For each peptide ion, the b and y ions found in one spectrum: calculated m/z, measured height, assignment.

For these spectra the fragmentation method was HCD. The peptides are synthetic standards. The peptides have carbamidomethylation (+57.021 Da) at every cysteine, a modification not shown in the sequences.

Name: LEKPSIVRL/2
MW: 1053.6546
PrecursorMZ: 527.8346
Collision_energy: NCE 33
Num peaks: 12
243.134 7 b2
342.724 6 y6^2
371.229 2 b3
387.271 1 y3
406.771 21 y7^2
462.287 2 b8^2
471.293 4 y8^2
500.355 1 y4
587.388 7 y5
684.440 100 y6
812.535 11 y7
941.578 3 y8

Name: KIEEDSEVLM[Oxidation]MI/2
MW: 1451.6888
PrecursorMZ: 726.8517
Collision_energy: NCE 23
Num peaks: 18
132.102 7 y1
263.142 76 y2
371.229 6 b3
410.178 41 y3
465.724 7 b8^2
500.271 5 b4
522.266 32 b9^2
523.262 21 y4
595.784 100 b10^2
615.298 7 b5
622.330 3 y5
661.304 18 b11^2
702.330 3 b6
831.373 16 b7
930.441 48 b8
1043.526 57 b9
1190.561 61 b10
1321.601 5 b11

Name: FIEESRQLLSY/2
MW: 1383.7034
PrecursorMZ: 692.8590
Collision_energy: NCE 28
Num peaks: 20
182.081 33 y1
261.160 33 b2
269.113 79 y2
382.197 5 y3
390.202 8 b3
445.722 19 b7^2
502.264 13 b8^2
519.245 2 b4
558.806 4 b9^2
602.322 5 b10^2
762.378 7 b6
779.441 4 y6
866.473 19 y7
890.437 22 b7
995.516 27 y8
1003.521 59 b8
1116.605 76 b9
1124.558 100 y9
1203.637 14 b10
1237.642 5 y10

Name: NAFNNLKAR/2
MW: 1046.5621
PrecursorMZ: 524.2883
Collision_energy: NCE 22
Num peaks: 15
175.119 13 y1
186.087 43 b2
246.156 17 y2
333.156 28 b3
358.214 4 y6^2
374.251 16 y3
431.748 100 y7^2
447.199 5 b4
467.267 46 y8^2
487.335 10 y4
601.378 14 y5
674.326 8 b6
715.421 54 y6
862.489 55 y7
873.458 7 b8

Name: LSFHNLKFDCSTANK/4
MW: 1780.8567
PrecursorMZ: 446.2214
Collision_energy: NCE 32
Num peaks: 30
147.113 76 y1
201.123 32 b2
217.124 6 y4^2
261.156 84 y2
332.193 85 y3
340.655 5 y6^2
368.194 3 b9^3
433.241 77 y4
471.703 4 y8^2
478.898 100 y12^3
485.251 12 b4
494.274 4 b8^2
520.273 60 y5
527.921 25 y13^3
535.750 22 y9^2
545.924 4 b14^3
551.788 18 b9^2
556.931 48 y14^3
592.292 19 y10^2
599.294 63 b5
631.803 9 b10^2
649.314 43 y11^2
680.303 48 y6
712.378 22 b6
717.843 55 y12^2
791.378 3 y13^2
795.330 39 y7
942.399 42 y8
1070.494 13 y9
1297.620 3 y11

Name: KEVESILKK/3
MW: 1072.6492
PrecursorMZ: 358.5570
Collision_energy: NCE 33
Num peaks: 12
147.113 100 y1
194.650 6 y3^2
258.145 19 b2
275.208 81 y2
357.213 31 b3
388.292 72 y3
464.279 3 b8^2
486.256 12 b4
501.376 12 y4
573.288 12 b5
588.408 16 y5
717.451 16 y6

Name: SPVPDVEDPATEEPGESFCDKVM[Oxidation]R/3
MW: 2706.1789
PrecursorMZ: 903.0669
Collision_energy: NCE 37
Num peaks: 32
175.119 12 y1
185.092 100 b2
275.163 1 y4^2
284.160 33 b3
322.154 6 y2
412.691 2 y6^2
421.223 6 y3
486.225 2 y7^2
529.742 4 y8^2
549.318 19 y4
594.263 2 y9^2
595.309 5 b6
622.774 3 y10^2
664.345 7 y5
671.300 23 y11^2
800.343 2 y13^2
824.375 9 y6
839.378 21 b8
850.866 2 y14^2
934.911 9 y16^2
971.444 5 y7
992.425 5 y17^2
1007.468 4 b10
1058.476 13 y8
1108.516 2 b11
1187.518 4 y9
1244.540 6 y10
1341.593 29 y11
1470.635 4 y12
1599.678 2 y13
1700.725 1 y14
1868.815 2 y16